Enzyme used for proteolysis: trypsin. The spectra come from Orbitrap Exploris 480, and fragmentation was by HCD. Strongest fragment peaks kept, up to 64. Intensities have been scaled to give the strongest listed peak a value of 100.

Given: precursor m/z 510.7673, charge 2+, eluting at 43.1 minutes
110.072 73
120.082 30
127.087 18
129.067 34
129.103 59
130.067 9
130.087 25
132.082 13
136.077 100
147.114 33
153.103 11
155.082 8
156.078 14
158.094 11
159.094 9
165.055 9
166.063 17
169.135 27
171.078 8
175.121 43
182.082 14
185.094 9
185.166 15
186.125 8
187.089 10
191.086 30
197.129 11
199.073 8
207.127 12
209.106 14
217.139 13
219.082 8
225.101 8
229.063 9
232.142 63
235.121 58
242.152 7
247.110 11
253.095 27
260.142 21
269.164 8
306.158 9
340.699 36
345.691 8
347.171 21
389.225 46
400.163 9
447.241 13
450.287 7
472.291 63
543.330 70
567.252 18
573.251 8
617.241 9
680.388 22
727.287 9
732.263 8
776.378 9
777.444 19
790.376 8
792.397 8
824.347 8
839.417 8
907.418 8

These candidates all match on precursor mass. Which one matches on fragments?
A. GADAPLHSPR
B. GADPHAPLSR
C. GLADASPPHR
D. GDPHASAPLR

Best fit: B

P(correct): 0.99
Marked peaks: 110.072 = immonium H, 129.067 = b2, 158.094 = y1-NH3, 175.121 = y1, 306.158 = int(PHA), 340.699 = y6(2+), 389.225 = y7(2+), 472.291 = y4, 543.330 = y5, 680.388 = y6, 777.444 = y7